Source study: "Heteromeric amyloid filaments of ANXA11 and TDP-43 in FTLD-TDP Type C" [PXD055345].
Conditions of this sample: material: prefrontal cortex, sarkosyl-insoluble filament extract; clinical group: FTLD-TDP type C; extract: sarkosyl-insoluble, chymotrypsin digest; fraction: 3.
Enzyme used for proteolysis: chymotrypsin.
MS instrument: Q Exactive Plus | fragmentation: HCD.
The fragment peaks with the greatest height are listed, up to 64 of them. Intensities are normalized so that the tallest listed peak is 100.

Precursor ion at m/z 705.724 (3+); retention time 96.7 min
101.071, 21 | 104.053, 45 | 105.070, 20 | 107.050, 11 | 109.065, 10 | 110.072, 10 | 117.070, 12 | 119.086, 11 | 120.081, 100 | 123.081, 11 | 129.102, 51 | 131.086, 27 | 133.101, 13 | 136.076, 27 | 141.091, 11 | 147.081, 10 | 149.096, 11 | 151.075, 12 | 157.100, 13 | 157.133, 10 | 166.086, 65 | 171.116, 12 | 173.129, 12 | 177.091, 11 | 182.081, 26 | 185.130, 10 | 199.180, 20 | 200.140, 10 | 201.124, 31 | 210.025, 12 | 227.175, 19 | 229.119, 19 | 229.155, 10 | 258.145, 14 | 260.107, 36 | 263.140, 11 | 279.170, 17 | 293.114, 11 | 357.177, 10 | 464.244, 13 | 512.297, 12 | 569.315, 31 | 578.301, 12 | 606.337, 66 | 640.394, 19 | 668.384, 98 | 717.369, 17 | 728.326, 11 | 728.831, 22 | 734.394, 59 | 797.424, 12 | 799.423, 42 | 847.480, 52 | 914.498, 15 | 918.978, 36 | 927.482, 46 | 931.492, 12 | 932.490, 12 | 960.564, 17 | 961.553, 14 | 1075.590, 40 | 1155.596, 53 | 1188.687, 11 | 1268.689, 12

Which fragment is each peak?
166.086 = y1 +F; 279.170 = y2 +L; 606.337 = y5 +GNR; 734.394 = y6 +Q; 847.480 = y7 +I; 960.564 = y8 +I; 1075.590 = y9 +D; 512.297 = b5; 569.315 = b6 +G; 668.384 = b7 +V; 799.423 = b8 +M; 927.482 = b9 +Q; 464.244 = b9++; 1155.596 = b11 +ID; 578.301 = b11++; 1268.689 = b12 +I; 717.369 = y6-NH3; 914.498 = y17-NH3++; 199.180 = internal II-CO; 201.124 = internal ID-CO; 227.175 = internal II; 229.119 = internal ID; 260.107 = internal MQ; 357.177 = internal QID; 101.071 = immonium Q; 104.053 = immonium M; 120.081 = immonium F

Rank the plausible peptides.
RNIGAGVMQIDIIQGNRLF (secure, 99%)

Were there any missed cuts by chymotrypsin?
1 skipped, after L18.